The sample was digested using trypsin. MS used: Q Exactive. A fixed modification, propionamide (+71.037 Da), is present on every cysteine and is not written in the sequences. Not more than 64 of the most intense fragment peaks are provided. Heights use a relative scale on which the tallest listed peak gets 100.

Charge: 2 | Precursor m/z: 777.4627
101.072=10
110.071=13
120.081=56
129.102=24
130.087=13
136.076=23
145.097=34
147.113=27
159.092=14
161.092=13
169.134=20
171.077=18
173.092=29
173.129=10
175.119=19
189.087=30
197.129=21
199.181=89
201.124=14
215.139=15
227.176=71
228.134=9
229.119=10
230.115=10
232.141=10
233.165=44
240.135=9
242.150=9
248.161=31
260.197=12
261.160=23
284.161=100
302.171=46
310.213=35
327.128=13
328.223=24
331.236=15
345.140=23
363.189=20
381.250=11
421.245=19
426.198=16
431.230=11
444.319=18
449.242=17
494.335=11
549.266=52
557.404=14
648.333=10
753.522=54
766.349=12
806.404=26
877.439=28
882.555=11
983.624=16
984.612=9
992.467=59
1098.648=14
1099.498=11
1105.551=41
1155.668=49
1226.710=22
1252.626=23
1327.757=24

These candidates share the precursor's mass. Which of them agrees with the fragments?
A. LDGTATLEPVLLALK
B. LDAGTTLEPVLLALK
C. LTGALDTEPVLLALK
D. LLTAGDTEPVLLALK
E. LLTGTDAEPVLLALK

Answer: D
How many b and y ions does each candidate match? 8 for A, 8 for B, 10 for C, 14 for D and 11 for E.

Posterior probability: 0.99
Fragment annotation: y1 +K = 147.113; y2 +L = 260.197; y3 +A = 331.236; y4 +L = 444.319; y5 +L = 557.404; y7 +PV = 753.522; y8 +E = 882.555; y9 +T = 983.624; y10 +D = 1098.648; y11 +G = 1155.668; y12 +A = 1226.710; y13 +T = 1327.757; b2 +LL = 227.176; b3 +T = 328.223; y1-H2O = 129.102; y1-NH3 = 130.087; b3-H2O = 310.213; b4-H2O = 381.250; a2 = 199.181; int. TAG = 230.115; int. TAGD = 345.140; int. PVLLA = 494.335